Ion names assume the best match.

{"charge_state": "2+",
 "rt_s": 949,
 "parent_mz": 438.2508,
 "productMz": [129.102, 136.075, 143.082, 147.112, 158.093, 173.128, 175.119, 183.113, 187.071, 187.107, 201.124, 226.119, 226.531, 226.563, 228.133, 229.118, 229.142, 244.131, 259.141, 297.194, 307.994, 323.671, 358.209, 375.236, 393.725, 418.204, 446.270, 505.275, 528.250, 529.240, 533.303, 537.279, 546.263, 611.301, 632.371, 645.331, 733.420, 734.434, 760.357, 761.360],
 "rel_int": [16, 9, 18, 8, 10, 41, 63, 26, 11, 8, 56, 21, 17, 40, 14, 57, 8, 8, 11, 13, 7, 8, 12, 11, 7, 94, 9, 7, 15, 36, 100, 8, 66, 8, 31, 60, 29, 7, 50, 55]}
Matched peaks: 175.12 (y1+ +R), 375.24 (y3+ +VT), 446.27 (y4+ +A), 533.30 (y5+ +S), 632.37 (y6+ +V), 733.42 (y7+ +T), 143.08 (b2+ +AA), 244.13 (b3+ +T), 158.09 (y1-NH3+), 259.14 (y2-NH3+), 358.21 (y3-NH3+), 393.73 (y8-H2O++), 226.12 (b3-H2O+)
Top candidate: AATVSAVTR
Certainty: 0.99
Other contenders: -
Modified residues: none
Chemical formula: C36H66N12O13
Monoisotopic mass: 874.4872 Da
Error: -0.2 ppm
Intensity explained: 31%
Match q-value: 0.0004
Neutral mass: 874.487 Da

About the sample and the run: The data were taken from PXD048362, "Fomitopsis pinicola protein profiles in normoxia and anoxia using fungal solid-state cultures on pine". Biological source: Fomitopsis pinicola. Peptides were produced with trypsin as the protease. The peptides were measured on Orbitrap Exploris 480.